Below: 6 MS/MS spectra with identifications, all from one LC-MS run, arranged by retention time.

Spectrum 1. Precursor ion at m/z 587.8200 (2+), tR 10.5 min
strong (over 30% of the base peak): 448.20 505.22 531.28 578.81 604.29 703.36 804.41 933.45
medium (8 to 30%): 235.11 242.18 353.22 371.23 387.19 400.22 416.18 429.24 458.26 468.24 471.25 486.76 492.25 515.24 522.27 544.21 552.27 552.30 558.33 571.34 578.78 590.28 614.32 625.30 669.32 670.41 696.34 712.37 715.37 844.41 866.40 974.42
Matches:
#1 IKETVVGKDDA [near certain]
Explained peaks: {"y4": 448.20, "y5": 505.22, "y6": 604.29, "y7": 703.36, "y8": 804.41, "y9": 933.45, "y10++": 531.28, "b2": 242.18, "b3": 371.23, "b5": 571.34, "b6": 670.41, "y10-H2O++": 522.27, "b3-H2O": 353.22, "prec-H2O++": 578.81, "int VGKD": 400.22, "int GKDD": 416.18, "int ETVV": 429.24, "int KETV": 458.26}

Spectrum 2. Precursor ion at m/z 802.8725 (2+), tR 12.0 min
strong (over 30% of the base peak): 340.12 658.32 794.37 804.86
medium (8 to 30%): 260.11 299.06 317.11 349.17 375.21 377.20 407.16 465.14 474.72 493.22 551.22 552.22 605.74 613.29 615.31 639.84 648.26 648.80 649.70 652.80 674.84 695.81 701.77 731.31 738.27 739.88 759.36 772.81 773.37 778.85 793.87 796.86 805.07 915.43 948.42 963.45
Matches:
#1 HSDPNPTPTPGEPMK [very likely]
Explained peaks: {"y3": 375.21, "y6": 658.32, "y7": 759.36, "b3": 340.12, "b5": 551.22, "b6": 648.26, "b7-H2O": 731.31, "prec-H2O++": 793.87, "prec-NH3++": 794.37}

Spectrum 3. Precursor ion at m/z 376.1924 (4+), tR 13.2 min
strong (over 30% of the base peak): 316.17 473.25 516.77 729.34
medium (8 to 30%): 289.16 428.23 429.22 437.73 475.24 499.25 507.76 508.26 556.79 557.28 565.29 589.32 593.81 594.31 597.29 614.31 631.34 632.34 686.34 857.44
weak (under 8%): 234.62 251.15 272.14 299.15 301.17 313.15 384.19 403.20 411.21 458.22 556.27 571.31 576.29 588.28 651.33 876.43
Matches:
#1 TVDGPSAKDWRGGR [near certain]
Explained peaks: {"y3": 289.16, "y5": 631.34, "y5++": 316.17, "y7++": 437.73, "y8++": 473.25, "y9++": 516.77, "y10++": 565.29, "y11++": 593.81, "y12++": 651.33, "y3-NH3": 272.14, "y4-NH3": 428.23, "y5-NH3": 614.31, "y6-NH3": 729.34, "y7-NH3": 857.44, "y7-NH3++": 429.22, "y9-H2O++": 507.76, "y9-NH3++": 508.26, "y10-NH3++": 556.79, "int GPSA": 313.15, "int DWR": 458.22, "int PSAKD": 499.25, "y11++ 13C": 594.31}

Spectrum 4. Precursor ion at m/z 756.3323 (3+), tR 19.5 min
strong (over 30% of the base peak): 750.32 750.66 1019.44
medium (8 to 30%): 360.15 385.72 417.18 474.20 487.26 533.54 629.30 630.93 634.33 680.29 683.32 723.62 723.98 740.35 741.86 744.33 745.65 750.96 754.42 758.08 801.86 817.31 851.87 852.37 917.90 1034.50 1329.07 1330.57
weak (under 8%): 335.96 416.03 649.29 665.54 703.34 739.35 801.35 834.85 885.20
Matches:
#1 QTFGMTNDDQDKDHFPTNR [very likely]
Explained peaks: {"y4": 487.26, "y5": 634.33, "y10++": 629.30, "y12++": 744.33, "y13++": 801.35, "y14++": 851.87, "y17++": 1019.44, "b3-NH3": 360.15, "b4-NH3": 417.18, "prec-H2O+++": 750.32, "prec-NH3+++": 750.66}

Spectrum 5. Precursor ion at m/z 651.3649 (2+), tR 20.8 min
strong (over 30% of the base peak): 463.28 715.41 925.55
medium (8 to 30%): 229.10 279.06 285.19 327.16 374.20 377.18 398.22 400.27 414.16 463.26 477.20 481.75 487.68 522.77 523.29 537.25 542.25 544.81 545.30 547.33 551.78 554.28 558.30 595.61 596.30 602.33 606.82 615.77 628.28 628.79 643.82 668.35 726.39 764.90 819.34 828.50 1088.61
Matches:
#1 VNYPIISDPKR [near certain]
Explained peaks: {"y3": 400.27, "y5": 602.33, "y6": 715.41, "y7": 828.50, "y8": 925.55, "y8++": 463.28, "y9": 1088.61, "y9++": 544.81, "b3": 377.18, "int YPI": 374.20}

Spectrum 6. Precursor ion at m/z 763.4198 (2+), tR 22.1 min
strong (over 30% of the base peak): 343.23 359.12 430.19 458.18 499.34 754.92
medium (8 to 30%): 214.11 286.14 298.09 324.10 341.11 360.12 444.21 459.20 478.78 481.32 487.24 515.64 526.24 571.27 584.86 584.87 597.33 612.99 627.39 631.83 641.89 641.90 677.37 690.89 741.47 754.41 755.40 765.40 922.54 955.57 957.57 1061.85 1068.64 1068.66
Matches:
#1 EDNVISQIQRPVK [near certain]
Explained peaks: {"y3": 343.23, "y4": 499.34, "y5": 627.39, "y8": 955.57, "y9": 1068.66, "b3": 359.12, "b4": 458.18, "b5": 571.27, "y4-H2O": 481.32, "b3-H2O": 341.11, "b11-H2O++": 631.83, "prec-H2O++": 754.41, "prec-NH3++": 754.92}

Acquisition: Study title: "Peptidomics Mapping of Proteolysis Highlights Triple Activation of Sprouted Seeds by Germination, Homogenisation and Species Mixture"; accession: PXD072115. The study examines how germination, homogenisation of sprouts and co-incubation of homogenates from different species enhance proteolysis of seed proteins. Peptides released from chickpea, lentil, mung bean and broccoli were profiled in soaked seeds, sprouted seeds, and homogenised sprouts incubated alone or mixed with other species. Endogenous peptides loaded on EvoTips; EvoSep One 30 samples-per-day method on a C18 Endurance column (15 cm), 44 min gradient; timsTOF Pro positive mode with TIMS and PASEF data-dependent acquisition, m/z 100-1700. Run on timsTOF Pro.